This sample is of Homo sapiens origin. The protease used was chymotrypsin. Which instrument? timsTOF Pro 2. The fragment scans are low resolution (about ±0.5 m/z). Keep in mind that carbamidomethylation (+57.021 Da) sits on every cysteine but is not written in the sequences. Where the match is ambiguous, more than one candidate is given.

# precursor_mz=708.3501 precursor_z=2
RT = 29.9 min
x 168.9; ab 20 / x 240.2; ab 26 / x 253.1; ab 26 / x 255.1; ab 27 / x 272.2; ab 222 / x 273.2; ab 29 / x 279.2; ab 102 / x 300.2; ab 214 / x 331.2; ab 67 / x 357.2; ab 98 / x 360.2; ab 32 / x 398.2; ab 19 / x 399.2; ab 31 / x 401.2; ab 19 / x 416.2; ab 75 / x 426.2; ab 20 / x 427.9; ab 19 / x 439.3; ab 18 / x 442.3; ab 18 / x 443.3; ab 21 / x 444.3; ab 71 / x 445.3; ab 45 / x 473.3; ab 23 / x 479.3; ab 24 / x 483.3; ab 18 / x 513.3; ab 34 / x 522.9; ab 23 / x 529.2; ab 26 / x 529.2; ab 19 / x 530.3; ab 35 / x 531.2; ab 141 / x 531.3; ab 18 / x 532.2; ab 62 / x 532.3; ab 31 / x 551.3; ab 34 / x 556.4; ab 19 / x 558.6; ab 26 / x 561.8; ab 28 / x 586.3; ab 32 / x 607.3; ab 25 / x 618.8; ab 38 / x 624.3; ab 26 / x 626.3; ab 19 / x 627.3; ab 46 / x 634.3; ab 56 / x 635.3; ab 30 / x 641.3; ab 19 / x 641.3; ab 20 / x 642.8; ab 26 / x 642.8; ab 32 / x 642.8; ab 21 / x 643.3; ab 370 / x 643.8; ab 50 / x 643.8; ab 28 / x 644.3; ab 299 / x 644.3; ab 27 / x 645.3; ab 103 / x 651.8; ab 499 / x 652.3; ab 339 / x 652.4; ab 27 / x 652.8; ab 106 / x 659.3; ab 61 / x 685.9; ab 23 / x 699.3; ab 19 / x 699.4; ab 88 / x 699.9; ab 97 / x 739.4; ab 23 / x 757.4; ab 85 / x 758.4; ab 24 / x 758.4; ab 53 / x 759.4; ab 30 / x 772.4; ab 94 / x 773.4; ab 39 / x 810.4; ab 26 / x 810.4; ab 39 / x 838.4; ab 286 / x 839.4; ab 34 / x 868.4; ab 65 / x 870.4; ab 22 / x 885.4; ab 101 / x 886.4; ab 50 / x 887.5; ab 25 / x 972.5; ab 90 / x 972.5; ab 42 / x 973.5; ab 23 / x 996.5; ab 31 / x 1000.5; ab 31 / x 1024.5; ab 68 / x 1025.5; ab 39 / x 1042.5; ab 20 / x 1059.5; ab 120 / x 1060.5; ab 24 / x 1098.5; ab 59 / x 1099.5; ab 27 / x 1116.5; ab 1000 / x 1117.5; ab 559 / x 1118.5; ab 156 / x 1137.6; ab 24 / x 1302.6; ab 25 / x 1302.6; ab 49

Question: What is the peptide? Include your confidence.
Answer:
- IWGSSQLIDHPY: 99%

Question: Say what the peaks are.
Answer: y10 (1116.5), y10 13C (1117.5), y11^2+ (651.8), y5 (644.3), a2 (272.2), b2 (300.2), y4 or b5 (531.2), y9 (1059.5), y2 (279.2), y7 (885.4), b3 (357.2), b7 (772.4), y8 (972.5), p-18^2+ (699.4), y6 (757.4), b4 (444.3), b6 (659.3), y10-18 (1098.5), y7 13C (886.4), y11 (1302.6), b7 13C (773.4), y9^2+ (530.3), b9 (1000.5), b10 (1137.6), y6 13C (758.4), y9 13C (1060.5), y6-18 (739.4), b6-18 (641.3), b4-18 (426.2), y9-17 (1042.5), y3-18 (398.2), y5-18 (626.3)

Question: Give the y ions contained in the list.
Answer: y2, y5, y6, y7, y8, y9, y10 and y11.

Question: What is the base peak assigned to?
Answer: The ion y10 gives the peak at m/z 1116.5; it corresponds to the last 10 residues (GSSQLIDHPY), charge 1+.

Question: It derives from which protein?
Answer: Serine/threonine-protein phosphatase 2A activator (PTPA, Q15257), residues 256 to 267.